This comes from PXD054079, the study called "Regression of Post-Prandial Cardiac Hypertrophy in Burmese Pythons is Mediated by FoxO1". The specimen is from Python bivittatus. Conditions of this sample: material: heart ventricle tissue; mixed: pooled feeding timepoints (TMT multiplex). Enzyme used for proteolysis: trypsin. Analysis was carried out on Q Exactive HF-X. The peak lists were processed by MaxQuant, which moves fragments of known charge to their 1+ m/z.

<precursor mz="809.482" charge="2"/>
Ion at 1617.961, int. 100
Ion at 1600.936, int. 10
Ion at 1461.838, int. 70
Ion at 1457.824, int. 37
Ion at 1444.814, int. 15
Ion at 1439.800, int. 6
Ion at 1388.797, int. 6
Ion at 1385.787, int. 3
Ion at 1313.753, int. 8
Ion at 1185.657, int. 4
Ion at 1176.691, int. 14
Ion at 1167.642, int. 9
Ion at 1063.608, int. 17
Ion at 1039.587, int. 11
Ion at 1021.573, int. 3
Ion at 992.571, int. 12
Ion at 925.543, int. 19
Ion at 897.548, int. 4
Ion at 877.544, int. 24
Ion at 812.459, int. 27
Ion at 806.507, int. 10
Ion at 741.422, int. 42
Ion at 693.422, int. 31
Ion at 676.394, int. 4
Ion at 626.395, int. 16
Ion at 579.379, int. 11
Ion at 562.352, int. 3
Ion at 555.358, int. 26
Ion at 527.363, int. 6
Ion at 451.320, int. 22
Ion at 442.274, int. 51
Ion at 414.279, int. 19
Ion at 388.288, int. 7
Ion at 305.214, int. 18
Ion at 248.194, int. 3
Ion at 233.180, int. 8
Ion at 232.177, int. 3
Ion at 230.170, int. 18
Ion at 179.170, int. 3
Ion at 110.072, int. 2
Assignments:
m/z 451.320: y1
m/z 579.379: y2
m/z 693.422: y3
m/z 806.507: y4
m/z 877.544: y5
m/z 992.571: y6
m/z 1063.608: y7
m/z 1176.691: y8
m/z 442.274: b1
m/z 555.358: b2
m/z 626.395: b3
m/z 741.422: b4
m/z 812.459: b5
m/z 925.543: b6
m/z 1039.587: b7
m/z 1167.642: b8
m/z 562.352: y2-NH3
m/z 676.394: y3-NH3
m/z 1021.573: b7-H2O
m/z 414.279: a1
m/z 527.363: a2
m/z 897.548: a6
m/z 1617.961: precursor
m/z 110.072: Imm-H
m/z 305.214: tag ion
Ranking:
* [TMTpro]-HLADAINQK[TMTpro] (prob. 0.99)
Mods: a TMTpro tag on the N-terminus and a TMTpro tag on K9
Chemical formula: C59[13C]14H122N16[15N]4O20
Share of listed intensity explained: 71%
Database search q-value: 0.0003
Protein: AFG3-like protein 2 (AFG3L2, A0A9F2N5S4)
Position in protein: 538-546